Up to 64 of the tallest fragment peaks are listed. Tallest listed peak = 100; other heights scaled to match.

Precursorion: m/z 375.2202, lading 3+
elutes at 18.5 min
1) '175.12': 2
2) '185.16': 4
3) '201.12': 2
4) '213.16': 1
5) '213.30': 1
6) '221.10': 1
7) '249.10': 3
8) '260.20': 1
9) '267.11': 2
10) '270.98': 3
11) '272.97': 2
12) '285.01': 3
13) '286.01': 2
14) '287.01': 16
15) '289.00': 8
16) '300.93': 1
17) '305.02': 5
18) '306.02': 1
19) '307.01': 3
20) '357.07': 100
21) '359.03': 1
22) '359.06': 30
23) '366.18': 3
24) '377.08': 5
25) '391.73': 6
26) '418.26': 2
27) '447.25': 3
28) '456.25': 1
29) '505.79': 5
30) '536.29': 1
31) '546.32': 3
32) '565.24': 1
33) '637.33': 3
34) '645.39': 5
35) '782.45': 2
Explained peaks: 260.20 y2; 418.26 y4; 546.32 y5; 645.39 y6; 782.45 y7; 391.73 y7^2; 456.25 y8^2; 505.79 y9^2; 213.16 b2; 201.12 y4-NH3^2; 447.25 y8-H2O^2; 185.16 a2
What it could be:
1. IVEHVQSALK (99%)
Molecular formula: C50H86N14O15 | Precursor error: -0.8 ppm | Share of listed intensity explained: 15% | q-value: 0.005 | Stretches of unproven order: S7-A8, L9-K10

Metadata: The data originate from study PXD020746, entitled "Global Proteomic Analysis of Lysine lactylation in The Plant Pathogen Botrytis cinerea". Sample details: organism: Botrytis cinerea; strain: B05.10; material: mycelium; genotype: wild type; medium: YEPD; extract: anti-lactyllysine enriched tryptic peptides. Digestion enzyme: trypsin. The fragmentation method was HCD, and the measurements were made on Q Exactive HF.